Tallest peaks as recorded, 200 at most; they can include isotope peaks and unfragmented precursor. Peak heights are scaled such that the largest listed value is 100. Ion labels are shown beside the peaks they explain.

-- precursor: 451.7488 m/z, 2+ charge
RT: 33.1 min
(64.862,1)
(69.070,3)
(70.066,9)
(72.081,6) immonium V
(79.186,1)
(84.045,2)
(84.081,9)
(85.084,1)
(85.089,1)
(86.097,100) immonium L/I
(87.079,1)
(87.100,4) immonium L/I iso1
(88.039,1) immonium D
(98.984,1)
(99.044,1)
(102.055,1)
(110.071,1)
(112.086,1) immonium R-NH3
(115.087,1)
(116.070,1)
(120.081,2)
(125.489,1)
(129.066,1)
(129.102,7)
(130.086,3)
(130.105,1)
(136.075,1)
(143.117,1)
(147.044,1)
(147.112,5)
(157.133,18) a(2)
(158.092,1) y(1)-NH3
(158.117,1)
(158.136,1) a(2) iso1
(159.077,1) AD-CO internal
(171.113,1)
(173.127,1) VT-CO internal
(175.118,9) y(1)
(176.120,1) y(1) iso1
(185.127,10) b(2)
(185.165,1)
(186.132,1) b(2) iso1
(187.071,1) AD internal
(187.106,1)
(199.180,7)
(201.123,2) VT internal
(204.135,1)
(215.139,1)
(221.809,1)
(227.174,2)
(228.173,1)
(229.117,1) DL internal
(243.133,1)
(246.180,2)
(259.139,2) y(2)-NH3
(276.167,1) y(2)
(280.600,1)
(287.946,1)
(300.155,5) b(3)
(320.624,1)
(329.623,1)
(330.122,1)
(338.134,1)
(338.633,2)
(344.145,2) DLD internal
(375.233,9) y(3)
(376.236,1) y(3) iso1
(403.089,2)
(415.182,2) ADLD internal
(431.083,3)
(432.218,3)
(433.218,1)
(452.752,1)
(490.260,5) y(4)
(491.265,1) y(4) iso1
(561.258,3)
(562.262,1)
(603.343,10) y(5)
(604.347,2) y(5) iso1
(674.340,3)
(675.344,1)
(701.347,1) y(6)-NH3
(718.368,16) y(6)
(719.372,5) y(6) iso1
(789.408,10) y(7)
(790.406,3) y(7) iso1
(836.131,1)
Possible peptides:
1. IADLDVTR - 0.99
Theoretical neutral mass: 901.4869 Da
Share of listed intensity explained: 71%
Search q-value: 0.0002
Protein match: Homoserine dehydrogenase (hom, A0A0K2GJN8)
Measured neutral mass: 901.483 Da
Stretches of unproven order: none

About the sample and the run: In terms of species, the sample is from Nitrospira moscoviensis. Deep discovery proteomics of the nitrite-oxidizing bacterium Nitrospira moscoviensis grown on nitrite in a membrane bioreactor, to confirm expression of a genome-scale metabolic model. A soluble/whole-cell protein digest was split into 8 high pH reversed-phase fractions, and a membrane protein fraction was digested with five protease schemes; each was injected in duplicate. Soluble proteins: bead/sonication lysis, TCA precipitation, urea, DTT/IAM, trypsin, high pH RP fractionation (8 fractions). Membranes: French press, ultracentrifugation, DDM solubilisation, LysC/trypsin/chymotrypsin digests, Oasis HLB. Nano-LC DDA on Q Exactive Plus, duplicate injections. Recorded for this sample: run type: fraction series; strain: M-1; genome: NZ_CP011801.1; material: cells; medium: NOB mineral salts medium with nitrite; setting: membrane bioreactor, steady state; extract: soluble protein fraction, high pH reversed-phase fractionated; fraction: high pH fraction 2. The peptides result from digestion with trypsin.